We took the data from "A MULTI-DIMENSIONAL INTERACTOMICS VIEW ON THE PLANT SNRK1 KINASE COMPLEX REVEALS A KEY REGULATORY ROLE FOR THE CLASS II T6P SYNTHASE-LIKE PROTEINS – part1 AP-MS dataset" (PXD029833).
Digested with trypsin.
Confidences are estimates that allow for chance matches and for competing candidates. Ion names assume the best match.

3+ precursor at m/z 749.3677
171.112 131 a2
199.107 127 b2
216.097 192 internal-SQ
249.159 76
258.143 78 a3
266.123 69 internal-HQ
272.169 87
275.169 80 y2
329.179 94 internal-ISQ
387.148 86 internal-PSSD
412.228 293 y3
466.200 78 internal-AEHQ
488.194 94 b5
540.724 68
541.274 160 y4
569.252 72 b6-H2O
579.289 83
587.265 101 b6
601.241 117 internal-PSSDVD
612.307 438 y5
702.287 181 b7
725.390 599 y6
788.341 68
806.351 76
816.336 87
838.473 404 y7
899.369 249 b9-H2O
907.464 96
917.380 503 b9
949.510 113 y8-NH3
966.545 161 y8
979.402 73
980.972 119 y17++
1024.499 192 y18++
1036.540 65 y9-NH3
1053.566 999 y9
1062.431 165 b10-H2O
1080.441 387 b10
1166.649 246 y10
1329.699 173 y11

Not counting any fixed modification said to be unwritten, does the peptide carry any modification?
None to report.

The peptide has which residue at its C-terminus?
Lysine, symbol K.

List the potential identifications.
TPSSDVDSQYISQLLAEHQK (0.99)

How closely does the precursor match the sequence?
The calculated m/z equals 749.3694; accordingly, the error equals -2.2 ppm.

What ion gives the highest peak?
m/z 1053.566 corresponds to y9, i.e. the last 9 residues (SQLLAEHQK), charge 1+.

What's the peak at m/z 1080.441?
m/z: 1080.441 | Ion: b10 | Description: the first 10 residues (TPSSDVDSQY), charge 1+

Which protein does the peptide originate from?
KH domain-containing protein At3g08620 (At3g08620, Q8GYR4), residues 22 to 41.